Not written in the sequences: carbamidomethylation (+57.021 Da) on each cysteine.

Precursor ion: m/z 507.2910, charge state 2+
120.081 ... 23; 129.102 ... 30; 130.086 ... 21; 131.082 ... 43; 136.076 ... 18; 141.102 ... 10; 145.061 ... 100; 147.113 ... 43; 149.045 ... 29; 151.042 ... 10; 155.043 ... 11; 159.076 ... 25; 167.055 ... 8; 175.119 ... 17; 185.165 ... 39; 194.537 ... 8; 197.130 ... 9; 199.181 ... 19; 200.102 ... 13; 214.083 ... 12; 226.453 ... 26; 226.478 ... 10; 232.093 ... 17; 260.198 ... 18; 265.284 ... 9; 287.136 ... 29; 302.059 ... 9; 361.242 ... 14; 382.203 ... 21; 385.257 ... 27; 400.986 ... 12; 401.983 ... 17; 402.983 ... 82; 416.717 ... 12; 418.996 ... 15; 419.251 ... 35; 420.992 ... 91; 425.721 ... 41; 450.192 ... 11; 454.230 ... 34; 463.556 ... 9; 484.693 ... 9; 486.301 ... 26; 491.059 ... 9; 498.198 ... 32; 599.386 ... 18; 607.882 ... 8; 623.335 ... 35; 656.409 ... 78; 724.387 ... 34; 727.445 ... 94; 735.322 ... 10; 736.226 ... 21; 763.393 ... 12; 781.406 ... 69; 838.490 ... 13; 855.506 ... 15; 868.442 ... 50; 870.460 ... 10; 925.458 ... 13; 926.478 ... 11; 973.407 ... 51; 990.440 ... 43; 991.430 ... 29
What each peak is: a2 131.082, b2 159.076, y1 175.119, b3 287.136, y3 385.257, y8-H2O++ 419.251, y4 486.301, y5 599.386, y6 656.409, y7 727.445, y8 855.506
Candidate: SAQAGLTPLR (prob. 0.99)
PTMs: none | Molecular formula: C43H76N14O14 | Calculated mass: 1012.5665 Da | Intensity explained: 24% | Precursor neutral mass: 1012.567 Da

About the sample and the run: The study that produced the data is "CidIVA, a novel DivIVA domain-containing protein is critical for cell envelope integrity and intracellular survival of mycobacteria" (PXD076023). The sample: organism: Mycobacterium smegmatis; material: cell lysate immunoprecipitate; treatment: anti-FLAG pull-down; time: 12 h growth. Protease used: trypsin. Run on orbitrap, fragmented with HCD.